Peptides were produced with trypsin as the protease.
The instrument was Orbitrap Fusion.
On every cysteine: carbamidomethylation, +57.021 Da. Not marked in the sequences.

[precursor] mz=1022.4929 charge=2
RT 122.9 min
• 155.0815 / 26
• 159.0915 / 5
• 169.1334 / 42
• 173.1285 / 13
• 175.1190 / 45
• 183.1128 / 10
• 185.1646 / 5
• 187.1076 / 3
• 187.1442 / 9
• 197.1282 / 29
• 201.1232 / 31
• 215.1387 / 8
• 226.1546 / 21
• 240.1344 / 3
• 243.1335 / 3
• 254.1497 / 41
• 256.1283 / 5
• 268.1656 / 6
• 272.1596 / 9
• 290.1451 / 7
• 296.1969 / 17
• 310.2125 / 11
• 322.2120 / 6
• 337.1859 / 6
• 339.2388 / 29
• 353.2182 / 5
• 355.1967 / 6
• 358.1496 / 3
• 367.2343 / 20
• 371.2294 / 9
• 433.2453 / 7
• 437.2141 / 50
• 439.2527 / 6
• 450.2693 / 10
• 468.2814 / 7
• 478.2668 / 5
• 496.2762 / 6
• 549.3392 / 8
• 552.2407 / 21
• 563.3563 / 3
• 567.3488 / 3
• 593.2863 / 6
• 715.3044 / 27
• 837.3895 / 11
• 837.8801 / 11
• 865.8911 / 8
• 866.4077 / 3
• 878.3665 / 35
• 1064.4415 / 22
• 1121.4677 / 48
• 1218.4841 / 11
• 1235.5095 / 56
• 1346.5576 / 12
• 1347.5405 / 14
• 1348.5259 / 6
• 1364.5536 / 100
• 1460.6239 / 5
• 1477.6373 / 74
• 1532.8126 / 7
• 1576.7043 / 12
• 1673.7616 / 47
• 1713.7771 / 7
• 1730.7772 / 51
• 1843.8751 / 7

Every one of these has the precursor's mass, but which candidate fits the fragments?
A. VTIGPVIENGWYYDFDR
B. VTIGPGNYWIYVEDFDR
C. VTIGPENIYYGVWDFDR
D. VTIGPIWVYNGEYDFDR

A
A count of matched b and y ions gives 21 for A, 13 for B, 13 for C and 14 for D.

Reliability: confident, 99%
Assignments:
- 1364.5536: y10
- 1477.6373: y11
- 1235.5095: y9
- 1730.7772: y14
- 437.2141: y3
- 1121.4677: y8
- 1673.7616: y13
- 175.1190: y1
- 169.1334: internal-PV-CO
- 254.1497: internal-GPV
- 878.3665: y6
- 201.1232: b2
- 197.1282: internal-PV
- 715.3044: y5
- 155.0815: internal-GP
- 1064.4415: y7
- 552.2407: y4
- 367.2343: internal-IGPV
- 296.1969: b3-H2O
- 173.1285: a2
- 1576.7043: y12
- 837.3895: y13^2+
- 1218.4841: y9-NH3
- 310.2125: internal-PVI
- 183.1128: b2-H2O
- 450.2693: b5-H2O
- 272.1596: internal-TIG
- 187.1442: internal-TI-CO
- 371.2294: b4
- 549.3392: b6-H2O
- 215.1387: internal-TI
- 865.8911: y14^2+
- 1843.8751: y15
- 468.2814: b5
- 290.1451: y2
- 268.1656: internal-IGP
- 439.2527: internal-PVIE
- 159.0915: Imm-W
- 353.2182: b4-H2O
- 243.1335: internal-IE
- 358.1496: internal-NGW
- 567.3488: b6